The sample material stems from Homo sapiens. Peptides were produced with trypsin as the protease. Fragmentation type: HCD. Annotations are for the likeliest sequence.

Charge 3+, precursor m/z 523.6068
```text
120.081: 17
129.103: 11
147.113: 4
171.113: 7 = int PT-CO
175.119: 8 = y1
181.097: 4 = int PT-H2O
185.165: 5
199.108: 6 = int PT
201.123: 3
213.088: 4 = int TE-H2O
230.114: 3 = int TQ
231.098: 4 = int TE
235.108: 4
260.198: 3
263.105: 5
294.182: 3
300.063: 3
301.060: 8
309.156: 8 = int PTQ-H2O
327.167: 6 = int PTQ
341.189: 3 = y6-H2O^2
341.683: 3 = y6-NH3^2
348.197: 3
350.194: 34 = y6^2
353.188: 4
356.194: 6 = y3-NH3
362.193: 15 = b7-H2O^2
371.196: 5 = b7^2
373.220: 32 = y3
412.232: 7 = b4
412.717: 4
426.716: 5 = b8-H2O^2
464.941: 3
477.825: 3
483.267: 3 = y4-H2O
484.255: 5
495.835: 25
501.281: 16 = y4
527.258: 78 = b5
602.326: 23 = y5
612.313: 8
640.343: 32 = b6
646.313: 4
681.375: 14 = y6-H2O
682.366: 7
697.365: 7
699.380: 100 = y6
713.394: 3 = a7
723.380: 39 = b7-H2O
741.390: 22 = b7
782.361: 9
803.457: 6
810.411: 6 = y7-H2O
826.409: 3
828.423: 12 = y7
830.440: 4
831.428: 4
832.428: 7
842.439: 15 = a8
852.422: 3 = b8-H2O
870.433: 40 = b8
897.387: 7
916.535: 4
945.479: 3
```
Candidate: [+42.0106]-GRGVDLTEPTQPTR
Estimated confidence: 0.99
Mass error: +2.0 ppm; Backbone bonds with an ion: 9 of 13; Protein: Ras-related protein Rab-5A (RAB5A, P20339); Position in protein: 196-209; Organism: Homo sapiens; Observed mass: 1567.799 Da